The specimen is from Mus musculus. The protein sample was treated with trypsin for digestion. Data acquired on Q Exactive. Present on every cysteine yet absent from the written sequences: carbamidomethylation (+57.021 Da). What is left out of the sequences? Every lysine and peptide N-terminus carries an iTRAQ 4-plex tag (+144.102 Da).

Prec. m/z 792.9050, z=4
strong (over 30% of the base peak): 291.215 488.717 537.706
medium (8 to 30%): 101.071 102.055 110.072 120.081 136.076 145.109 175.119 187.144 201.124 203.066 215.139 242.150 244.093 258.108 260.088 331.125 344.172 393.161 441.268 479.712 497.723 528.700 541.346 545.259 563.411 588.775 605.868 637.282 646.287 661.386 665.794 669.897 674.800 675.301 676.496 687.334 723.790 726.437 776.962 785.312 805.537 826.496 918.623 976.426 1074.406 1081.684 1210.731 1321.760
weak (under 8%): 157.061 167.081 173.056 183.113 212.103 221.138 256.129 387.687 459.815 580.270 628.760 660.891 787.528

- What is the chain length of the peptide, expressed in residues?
  It has 24 residues.

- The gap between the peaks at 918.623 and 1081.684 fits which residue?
  Gap: 163.061 | Match: tyrosine (Y) | Residue mass: 163.063

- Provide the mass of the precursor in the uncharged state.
  The neutral mass is 3167.591 Da, from (m/z − 1.00728) × 4.

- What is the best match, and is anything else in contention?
  ARS(ph)MDSSDLSDGAVTLQEYLELKK [0.99]

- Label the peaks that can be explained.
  {"291.215": "y1", "563.411": "y2", "676.496": "y3", "805.537": "y4", "918.623": "y5", "459.815": "y5²⁺", "1081.684": "y6", "541.346": "y6²⁺", "1210.731": "y7", "605.868": "y7²⁺", "669.897": "y8²⁺", "726.437": "y9²⁺", "776.962": "y10²⁺", "826.496": "y11²⁺", "785.312": "b5", "393.161": "b5²⁺", "1074.406": "b8", "537.706": "b8²⁺", "723.790": "b12²⁺", "787.528": "y4-H2O", "1321.760": "y8-NH3", "660.891": "y8-H2O²⁺", "661.386": "y8-NH3²⁺", "441.268": "b3-H3PO4", "221.138": "b3-H3PO4²⁺", "687.334": "b5-H3PO4", "344.172": "b5-H3PO4²⁺", "387.687": "b6-H3PO4²⁺", "976.426": "b8-H3PO4", "488.717": "b8-H3PO4²⁺", "528.700": "b8-H2O²⁺", "545.259": "b9-H3PO4²⁺", "588.775": "b10-H3PO4²⁺", "628.760": "b10-H2O²⁺", "646.287": "b11-H3PO4²⁺", "674.800": "b12-H3PO4²⁺", "173.056": "internal DG", "183.113": "internal LS-H2O", "187.144": "internal TL-CO", "201.124": "internal LS", "203.066": "internal DS", "215.139": "internal TL", "242.150": "internal LQ", "244.093": "internal DGA", "258.108": "internal QE", "260.088": "internal SDG", "331.125": "internal SDGA", "101.071": "imm(Q)", "102.055": "imm(E)", "136.076": "imm(Y)", "145.109": "whole tag", "675.301": "b12-H3PO4²⁺ M+1"}

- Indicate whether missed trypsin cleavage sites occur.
  Total missed: 2 (after R2 and K23).

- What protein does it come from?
  ARF GTPase-activating protein GIT1 (Git1, Q68FF6), residues 417 to 440.